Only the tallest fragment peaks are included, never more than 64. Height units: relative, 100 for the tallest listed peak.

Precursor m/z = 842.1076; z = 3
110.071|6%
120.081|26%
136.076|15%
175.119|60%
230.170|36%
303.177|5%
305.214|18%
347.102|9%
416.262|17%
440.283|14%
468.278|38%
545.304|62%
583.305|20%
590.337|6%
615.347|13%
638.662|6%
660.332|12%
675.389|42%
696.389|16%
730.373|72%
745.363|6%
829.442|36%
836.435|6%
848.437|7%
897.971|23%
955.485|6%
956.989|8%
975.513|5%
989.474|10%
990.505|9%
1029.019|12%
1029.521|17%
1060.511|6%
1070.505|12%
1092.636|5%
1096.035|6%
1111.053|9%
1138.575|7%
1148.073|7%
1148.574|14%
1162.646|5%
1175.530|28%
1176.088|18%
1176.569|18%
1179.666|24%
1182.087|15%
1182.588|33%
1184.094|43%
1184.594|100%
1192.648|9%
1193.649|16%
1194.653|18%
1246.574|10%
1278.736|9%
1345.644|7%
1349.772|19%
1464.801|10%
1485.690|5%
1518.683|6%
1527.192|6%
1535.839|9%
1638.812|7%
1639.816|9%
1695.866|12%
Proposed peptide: (tmtpro)-YFDVC(cam)ADAVSK(tmtpro)DELQR
Confidence in the match: 99%
Chemical formula: C98[13C]14H176N24[15N]4O35S
Error: +3.4 ppm
Intensity explained: 60%
Source protein: Ceramide transfer protein (Cert1, Q9EQG9)
Location: 181-196
Species: Mus musculus
Order not fixed by the main ion series: none
Matched peaks:
110.071|6% = ?
120.081|26% = Imm-F
136.076|15% = Imm-Y
175.119|60% = y1
230.170|36% = ?
303.177|5% = y2
305.214|18% = intact tag
347.102|9% = int. C(cam)AD
416.262|17% = y3
440.283|14% = a1
468.278|38% = b1
545.304|62% = y4
583.305|20% = ?
590.337|6% = y7 2+
615.347|13% = b2
638.662|6% = ?
660.332|12% = y5
675.389|42% = y9 2+
696.389|16% = ?
730.373|72% = b3
745.363|6% = ?
829.442|36% = b4
836.435|6% = precursor-NH3 3+
848.437|7% = y12 2+
897.971|23% = y13 2+
955.485|6% = y14 2+
956.989|8% = ?
975.513|5% = ?
989.474|10% = b5
990.505|9% = b12 2+
1029.019|12% = y15 2+
1029.521|17% = y15 2+ isotope
1060.511|6% = b6
1070.505|12% = ?
1092.636|5% = y6
1096.035|6% = ?
1111.053|9% = ?
1138.575|7% = ?
1148.073|7% = ?
1148.574|14% = ?
1162.646|5% = y7-NH3
1175.530|28% = b7
1176.088|18% = ?
1176.569|18% = ?
1179.666|24% = y7
1182.087|15% = ?
1182.588|33% = ?
1184.094|43% = ?
1184.594|100% = ?
1192.648|9% = ?
1193.649|16% = ?
1194.653|18% = ?
1246.574|10% = b8
1278.736|9% = y8
1345.644|7% = b9
1349.772|19% = y9
1464.801|10% = y10
1485.690|5% = ?
1518.683|6% = ?
1527.192|6% = ?
1535.839|9% = y11
1638.812|7% = ?
1639.816|9% = ?
1695.866|12% = y12

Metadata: Species listed for the study: Acyrthosiphon pisum and Mus musculus. Sample conditions: material: tissue membrane protein fraction (pooled TMT mix of six tissues); tmt channels: kidney, heart, brain, liver, brown adipose tissue, white adipose tissue (2 replicates each), tissue mixture; extract: SDC-ACE enriched de-palmitoylated peptides; method: TMTpro labelling, high pH RP fractionation, Orbitrap Exploris 480, HCD; fraction: high pH fraction 05. Proteins were digested with trypsin. Fragmentation by HCD.